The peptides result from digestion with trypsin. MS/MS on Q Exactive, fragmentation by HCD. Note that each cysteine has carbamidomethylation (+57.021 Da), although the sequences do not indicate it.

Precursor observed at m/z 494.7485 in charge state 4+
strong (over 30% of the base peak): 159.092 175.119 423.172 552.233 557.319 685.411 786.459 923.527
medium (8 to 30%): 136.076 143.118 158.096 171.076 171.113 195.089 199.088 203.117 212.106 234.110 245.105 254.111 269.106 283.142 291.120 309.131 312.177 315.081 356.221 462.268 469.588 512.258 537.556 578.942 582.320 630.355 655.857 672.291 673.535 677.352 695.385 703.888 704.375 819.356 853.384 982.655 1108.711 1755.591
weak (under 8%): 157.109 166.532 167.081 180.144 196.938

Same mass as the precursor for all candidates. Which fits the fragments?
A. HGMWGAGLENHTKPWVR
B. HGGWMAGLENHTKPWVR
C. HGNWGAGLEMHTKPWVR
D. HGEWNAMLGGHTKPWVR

Candidate C: HGNWGAGLEMHTKPWVR.

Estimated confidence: 99%
Marked peaks: int(GL-CO) (143.118), y1-H2O (157.109), immonium W (159.092), int(GL) (171.113), y1 (175.119), b2 (195.089), int(MH) (269.106), b3-H2O (291.120), b3 (309.131), y7²⁺ (462.268), b5 (552.233), y4 (557.319), y11²⁺ (677.352), y5 (685.411), y12-NH3²⁺ (704.375), y6 (786.459), y7 (923.527)